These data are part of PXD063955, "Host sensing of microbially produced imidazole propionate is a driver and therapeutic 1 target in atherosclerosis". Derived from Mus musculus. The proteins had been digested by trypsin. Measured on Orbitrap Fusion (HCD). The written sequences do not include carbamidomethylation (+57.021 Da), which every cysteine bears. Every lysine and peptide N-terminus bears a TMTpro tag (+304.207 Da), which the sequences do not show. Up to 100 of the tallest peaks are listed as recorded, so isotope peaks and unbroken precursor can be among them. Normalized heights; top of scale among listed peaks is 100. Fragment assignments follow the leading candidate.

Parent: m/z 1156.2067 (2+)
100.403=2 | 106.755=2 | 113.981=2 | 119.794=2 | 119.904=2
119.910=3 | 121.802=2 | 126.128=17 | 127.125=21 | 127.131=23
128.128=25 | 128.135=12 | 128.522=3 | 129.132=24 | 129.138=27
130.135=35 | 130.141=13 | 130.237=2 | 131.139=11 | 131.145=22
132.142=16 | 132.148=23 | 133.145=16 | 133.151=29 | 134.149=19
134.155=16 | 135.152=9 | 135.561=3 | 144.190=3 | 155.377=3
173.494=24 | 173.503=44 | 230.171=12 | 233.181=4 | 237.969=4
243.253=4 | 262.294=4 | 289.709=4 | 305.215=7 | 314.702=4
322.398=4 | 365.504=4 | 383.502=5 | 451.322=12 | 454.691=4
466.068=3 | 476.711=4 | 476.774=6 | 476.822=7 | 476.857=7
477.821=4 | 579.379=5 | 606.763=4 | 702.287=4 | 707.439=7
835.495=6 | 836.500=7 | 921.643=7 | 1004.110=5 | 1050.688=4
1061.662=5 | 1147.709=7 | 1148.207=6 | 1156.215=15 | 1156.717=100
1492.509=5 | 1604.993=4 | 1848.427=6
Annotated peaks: 451.322 is y1 +K; 579.379 is y2 +Q; 707.439 is y3 +Q; 835.495 is y4 +Q; 1061.662 is y6 +LL; 921.643 is b3 +LKA; 1050.688 is b4 +E; 1604.993 is b9; 1147.709 is precursor-17^2; 1156.215 is precursor^2; 305.215 is whole tag; 126.128 is tag reporter; 127.125 is tag reporter; 127.131 is tag reporter; 128.128 is tag reporter; 128.135 is tag reporter; 129.132 is tag reporter; 129.138 is tag reporter; 130.135 is tag reporter; 130.141 is tag reporter; 131.139 is tag reporter; 131.145 is tag reporter; 132.142 is tag reporter; 132.148 is tag reporter; 133.145 is tag reporter; 133.151 is tag reporter; 134.149 is tag reporter; 134.155 is tag reporter; 135.152 is tag reporter; 836.500 is y4+i; 1148.207 is precursor-17^2+i
Best hit: LKAEAELLQQQK - confident, 99%
Modified residues: only the fixed ones | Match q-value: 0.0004 | From protein: Plectin (Plec, Q9QXS1) | Protein positions: 2470-2481 | Measured neutral mass: 2310.399 Da